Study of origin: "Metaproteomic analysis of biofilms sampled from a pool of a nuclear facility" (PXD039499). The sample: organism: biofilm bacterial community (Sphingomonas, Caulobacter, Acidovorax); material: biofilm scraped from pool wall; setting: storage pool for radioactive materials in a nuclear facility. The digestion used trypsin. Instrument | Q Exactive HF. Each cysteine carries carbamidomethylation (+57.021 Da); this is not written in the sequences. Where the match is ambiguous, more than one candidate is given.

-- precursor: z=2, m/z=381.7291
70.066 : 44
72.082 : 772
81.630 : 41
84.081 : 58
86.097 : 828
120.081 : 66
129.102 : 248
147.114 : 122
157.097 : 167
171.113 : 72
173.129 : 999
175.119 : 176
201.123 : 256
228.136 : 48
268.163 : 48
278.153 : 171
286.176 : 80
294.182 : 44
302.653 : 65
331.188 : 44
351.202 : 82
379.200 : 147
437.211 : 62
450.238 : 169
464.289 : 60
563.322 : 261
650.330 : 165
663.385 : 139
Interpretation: VGAALGFK - moderate; alternatively VAQVAFK - very weak
More than one peptide fits the precursor and some of the fragments.
Assignments, taking the likeliest candidate:
72.082	imm(V)
84.081	imm(K-NH3)
86.097	imm(L/I)
120.081	imm(F)
129.102	a2
147.114	y1
157.097	b2
171.113	LG internal
228.136	b3
268.163	y5 2+
294.182	y2
351.202	y3
464.289	y4
663.385	y7